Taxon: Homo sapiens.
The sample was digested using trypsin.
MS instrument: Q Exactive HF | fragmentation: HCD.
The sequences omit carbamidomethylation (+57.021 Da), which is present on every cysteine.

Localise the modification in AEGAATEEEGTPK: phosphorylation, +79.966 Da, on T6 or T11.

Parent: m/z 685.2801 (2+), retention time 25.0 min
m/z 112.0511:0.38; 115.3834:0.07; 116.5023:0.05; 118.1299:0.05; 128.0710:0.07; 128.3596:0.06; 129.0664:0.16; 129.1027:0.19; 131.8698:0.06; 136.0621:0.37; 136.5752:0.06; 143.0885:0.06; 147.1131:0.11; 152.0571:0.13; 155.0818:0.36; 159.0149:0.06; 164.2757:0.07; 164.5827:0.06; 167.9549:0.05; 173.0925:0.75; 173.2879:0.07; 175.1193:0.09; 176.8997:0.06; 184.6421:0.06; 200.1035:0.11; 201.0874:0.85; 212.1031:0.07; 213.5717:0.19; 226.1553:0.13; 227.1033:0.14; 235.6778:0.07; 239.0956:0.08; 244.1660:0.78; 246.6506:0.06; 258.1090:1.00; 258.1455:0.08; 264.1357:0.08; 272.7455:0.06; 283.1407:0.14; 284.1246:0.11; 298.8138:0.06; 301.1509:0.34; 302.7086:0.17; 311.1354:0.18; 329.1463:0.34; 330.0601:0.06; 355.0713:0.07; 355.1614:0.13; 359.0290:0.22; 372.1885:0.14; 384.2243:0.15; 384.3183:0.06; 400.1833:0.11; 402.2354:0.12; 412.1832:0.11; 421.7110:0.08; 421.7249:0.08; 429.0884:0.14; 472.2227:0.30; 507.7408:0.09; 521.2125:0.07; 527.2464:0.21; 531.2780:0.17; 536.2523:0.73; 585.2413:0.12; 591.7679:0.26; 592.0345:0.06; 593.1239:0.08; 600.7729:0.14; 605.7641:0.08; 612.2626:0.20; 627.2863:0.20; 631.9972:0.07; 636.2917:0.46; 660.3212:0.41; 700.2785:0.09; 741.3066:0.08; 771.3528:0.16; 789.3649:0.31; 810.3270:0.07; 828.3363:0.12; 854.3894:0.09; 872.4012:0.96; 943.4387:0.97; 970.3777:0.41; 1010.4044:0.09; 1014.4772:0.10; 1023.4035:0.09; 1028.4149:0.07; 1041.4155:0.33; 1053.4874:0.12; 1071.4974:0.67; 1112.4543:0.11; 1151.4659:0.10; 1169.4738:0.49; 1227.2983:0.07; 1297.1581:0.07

The ion evidence from y5+ at 531.2780, y6+ at 660.3212 and y7+ at 789.3649 matches a modified T6 and not a modification on T11. The modification sits at T6, so the peptide is AEGAAT[+79.9663]EEEGTPK.

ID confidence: 99%
Peak annotations: 147.11 = y1+, 244.17 = y2+, 402.24 = y4+, 531.28 = y5+, 660.32 = y6+, 789.36 = y7+, 970.38 = y8+, 1041.42 = y9+, 521.21 = y9++, 1112.45 = y10+, 1169.47 = y11+, 585.24 = y11++, 201.09 = b2+, 258.11 = b3+, 329.15 = b4+, 400.18 = b5+, 129.10 = y1-H2O+, 226.16 = y2-H2O+, 384.22 = y4-H2O+, 771.35 = y7-H2O+, 872.40 = y8-H3PO4+, 943.44 = y9-H3PO4+, 1023.40 = y9-H2O+, 472.22 = y9-H3PO4++, 1014.48 = y10-H3PO4+, 507.74 = y10-H3PO4++, 1071.50 = y11-H3PO4+, 1151.47 = y11-H2O+, 536.25 = y11-H3PO4++, 600.77 = y12-H3PO4++, 311.14 = b4-H2O+, 612.26 = b7-H3PO4+, 741.31 = b8-H3PO4+, 1028.41 = b11-H3PO4+, 173.09 = a2+, 301.15 = a4+, 372.19 = a5+, 636.29 = precursor-H3PO4++, 129.07 = internal GA, 200.10 = internal GAA